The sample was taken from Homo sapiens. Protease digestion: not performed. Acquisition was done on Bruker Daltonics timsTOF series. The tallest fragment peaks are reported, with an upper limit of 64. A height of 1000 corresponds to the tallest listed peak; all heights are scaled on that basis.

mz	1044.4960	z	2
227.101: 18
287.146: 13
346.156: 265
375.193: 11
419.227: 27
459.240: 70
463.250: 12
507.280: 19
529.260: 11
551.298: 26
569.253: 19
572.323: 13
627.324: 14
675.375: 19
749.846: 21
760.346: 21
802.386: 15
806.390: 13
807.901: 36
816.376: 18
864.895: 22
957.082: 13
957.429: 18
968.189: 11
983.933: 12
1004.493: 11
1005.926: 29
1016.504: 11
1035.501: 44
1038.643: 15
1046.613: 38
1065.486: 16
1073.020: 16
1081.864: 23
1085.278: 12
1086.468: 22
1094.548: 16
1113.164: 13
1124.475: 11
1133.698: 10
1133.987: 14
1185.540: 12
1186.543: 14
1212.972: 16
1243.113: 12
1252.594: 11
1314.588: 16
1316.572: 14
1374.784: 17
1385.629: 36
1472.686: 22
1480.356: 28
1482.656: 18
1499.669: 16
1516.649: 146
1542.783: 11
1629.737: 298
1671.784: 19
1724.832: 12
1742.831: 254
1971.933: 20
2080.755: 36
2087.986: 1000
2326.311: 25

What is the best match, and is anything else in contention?
* LPDQDKMEEVEAMLLPET, almost certain

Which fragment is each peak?
346.156 [y3] | 459.240 [y4] | 572.323 [y5] | 569.253 [b5] | 957.429 [b8] | 1086.468 [b9] | 1185.540 [b10] | 1314.588 [b11] | 1385.629 [b12] | 1516.649 [b13] | 1629.737 [b14] | 1742.831 [b15] | 1724.832 [b15-H2O] | 1035.501 [prec-H2O 2+] | 2087.986 [prec] | 227.101 [internal PE] | 1186.543 [b10 iso1]